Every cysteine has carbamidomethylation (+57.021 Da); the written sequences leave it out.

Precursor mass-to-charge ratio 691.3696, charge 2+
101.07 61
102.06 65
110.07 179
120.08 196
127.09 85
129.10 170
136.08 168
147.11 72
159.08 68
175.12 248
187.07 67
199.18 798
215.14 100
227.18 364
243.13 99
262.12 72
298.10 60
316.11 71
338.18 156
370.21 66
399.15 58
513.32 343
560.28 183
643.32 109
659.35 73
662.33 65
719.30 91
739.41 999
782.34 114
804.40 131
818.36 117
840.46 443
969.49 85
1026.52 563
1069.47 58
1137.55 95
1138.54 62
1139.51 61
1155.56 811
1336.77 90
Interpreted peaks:
ion	m/z
y_1	175.12
y_4	513.32
y_6	739.41
y_6^2	370.21
y_7	840.46
y_9	1026.52
y_10	1155.56
b_2	227.18
y_10-18	1137.55
y_10-17	1138.54
a_2	199.18
int. EG-28	159.08
int. EG	187.07
int. IE-28	215.14
int. IE	243.13
int. EGE-18	298.10
int. EGE	316.11
Imm-Q	101.07
Imm-E	102.06
Peptide call: LIEGETPEPLQR
Confidence: tentative, 50%
Other candidates: LIEGETPEPIQR - tentative, 50%
The I/L forms fit the peaks equally well.

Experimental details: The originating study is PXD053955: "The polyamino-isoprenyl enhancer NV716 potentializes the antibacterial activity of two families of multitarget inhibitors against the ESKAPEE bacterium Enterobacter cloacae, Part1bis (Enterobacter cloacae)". The origin of the sample is Enterobacter cloacae. Recorded for this sample: strain: ATCC 23355; material: cell lysate; extract: streptavidin enrichment of click-labelled proteins. The proteins had been digested by trypsin. Note that the instrument was Q Exactive Plus. Where isotope peaks gave a fragment's charge, it was converted to its singly charged m/z.